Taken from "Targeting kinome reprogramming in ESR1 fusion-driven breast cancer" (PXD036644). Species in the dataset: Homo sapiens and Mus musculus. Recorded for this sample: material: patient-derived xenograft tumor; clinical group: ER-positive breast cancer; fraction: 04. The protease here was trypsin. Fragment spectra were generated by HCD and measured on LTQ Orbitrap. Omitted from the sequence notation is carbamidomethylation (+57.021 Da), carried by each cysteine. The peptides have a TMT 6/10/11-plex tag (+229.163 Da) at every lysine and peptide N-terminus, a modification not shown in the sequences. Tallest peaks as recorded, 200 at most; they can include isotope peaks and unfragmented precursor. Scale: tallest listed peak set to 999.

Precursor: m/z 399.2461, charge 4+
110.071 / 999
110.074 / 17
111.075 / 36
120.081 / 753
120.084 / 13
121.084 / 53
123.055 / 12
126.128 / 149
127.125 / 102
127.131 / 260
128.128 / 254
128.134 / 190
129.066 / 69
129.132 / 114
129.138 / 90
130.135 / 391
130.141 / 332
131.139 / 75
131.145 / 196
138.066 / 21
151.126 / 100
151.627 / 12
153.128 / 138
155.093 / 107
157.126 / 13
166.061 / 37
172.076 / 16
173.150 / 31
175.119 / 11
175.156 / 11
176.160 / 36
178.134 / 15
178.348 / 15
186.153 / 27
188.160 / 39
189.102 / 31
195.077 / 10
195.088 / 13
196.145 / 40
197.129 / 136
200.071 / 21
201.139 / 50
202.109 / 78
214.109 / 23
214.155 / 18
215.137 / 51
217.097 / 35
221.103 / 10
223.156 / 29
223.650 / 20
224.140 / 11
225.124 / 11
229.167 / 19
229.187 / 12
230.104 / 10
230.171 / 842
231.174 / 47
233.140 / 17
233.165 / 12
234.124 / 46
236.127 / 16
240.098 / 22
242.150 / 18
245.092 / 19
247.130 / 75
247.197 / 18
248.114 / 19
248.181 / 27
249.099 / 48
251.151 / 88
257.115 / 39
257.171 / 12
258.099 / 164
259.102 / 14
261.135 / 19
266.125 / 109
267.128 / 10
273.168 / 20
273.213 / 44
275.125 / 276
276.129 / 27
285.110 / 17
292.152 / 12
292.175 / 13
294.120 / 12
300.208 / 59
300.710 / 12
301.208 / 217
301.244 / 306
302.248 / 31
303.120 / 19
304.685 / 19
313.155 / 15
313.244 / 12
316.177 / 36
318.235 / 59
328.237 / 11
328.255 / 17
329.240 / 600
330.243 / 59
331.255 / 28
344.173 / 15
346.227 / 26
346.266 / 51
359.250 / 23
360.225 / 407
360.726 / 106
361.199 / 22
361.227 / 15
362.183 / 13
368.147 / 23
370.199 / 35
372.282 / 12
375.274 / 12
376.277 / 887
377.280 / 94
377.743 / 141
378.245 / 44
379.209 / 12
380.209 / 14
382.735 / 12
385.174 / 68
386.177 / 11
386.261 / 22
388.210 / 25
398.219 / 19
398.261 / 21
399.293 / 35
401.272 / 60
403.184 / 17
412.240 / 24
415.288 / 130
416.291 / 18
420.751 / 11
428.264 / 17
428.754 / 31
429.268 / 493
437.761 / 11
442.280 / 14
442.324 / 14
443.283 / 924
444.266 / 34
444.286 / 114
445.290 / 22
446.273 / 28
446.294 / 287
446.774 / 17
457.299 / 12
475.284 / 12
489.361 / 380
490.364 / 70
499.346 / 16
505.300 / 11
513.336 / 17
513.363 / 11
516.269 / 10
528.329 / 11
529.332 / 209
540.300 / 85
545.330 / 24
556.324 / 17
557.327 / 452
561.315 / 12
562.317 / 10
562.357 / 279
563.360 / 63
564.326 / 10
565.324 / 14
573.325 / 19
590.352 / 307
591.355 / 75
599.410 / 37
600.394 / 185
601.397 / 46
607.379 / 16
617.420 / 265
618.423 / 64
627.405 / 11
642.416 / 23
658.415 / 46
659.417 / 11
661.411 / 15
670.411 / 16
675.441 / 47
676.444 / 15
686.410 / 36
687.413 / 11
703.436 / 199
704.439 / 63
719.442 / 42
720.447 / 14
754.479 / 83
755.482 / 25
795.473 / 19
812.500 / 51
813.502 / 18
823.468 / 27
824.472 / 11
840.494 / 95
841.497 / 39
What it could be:
#1 VNFLHHQLK: high
Mods: only the fixed ones | Theoretical neutral mass: 1592.9557 Da | Mass error: -0.2 ppm | Backbone bonds with an ion: 8 of 8 | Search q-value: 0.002 | Protein match: Protein Daple (CCDC88C, Q9P219) | Position in protein: 1261-1269 | Neutral mass: 1592.955 Da | Stretches of unproven order: none
Assigned peaks: imm. H 110.071; imm. H iso1 111.075; imm. F 120.081; imm. F iso1 121.084; reporter 126.128; reporter 127.125; reporter 127.131; reporter 128.128; reporter 128.134; reporter 129.132; reporter 129.138; reporter 130.135; reporter 130.141; reporter 131.139; reporter 131.145; int(QL-CO) 214.155; int(LH-CO) 223.156; cleaved tag 230.171; cleaved tag iso1 231.174; int(QL) 242.150; int(HH-CO) 247.130; int(LH) 251.151; int(HQ) 266.125; int(HQ) iso1 267.128; int(HH) 275.125; int(HH) iso1 276.129; a1 301.244; a1 iso1 302.248; b1 329.240; b1 iso1 330.243; y1-NH3 359.250; y1 376.277; y1 iso1 377.280; y4++ 377.743; y4++ iso1 378.245; int(HQL) 379.209; int(LHH) 388.210; int(FLH) 398.219; int(HHQ) 403.184; b5-NH3++ 412.240; a2 415.288; a2 iso1 416.291; b5++ 420.751; y5-NH3++ 437.761; b2 443.283; b2 iso1 444.286; b2 iso2 445.290; y5++ 446.273; y5++ iso1 446.774; y2 489.361; y2 iso1 490.364; int(LHHQ) 516.269; a3 562.357; a3 iso1 563.360; b3-NH3 573.325; b3 590.352; b3 iso1 591.355; y3-H2O 599.410; y3-NH3 600.394; y3-NH3 iso1 601.397; y3 617.420; y3 iso1 618.423; a4 675.441; a4 iso1 676.444; b4-NH3 686.410; b4-NH3 iso1 687.413; b4 703.436; b4 iso1 704.439; y4 754.479; y4 iso1 755.482; a5 812.500; a5 iso1 813.502; b5-NH3 823.468; b5-NH3 iso1 824.472; b5 840.494; b5 iso1 841.497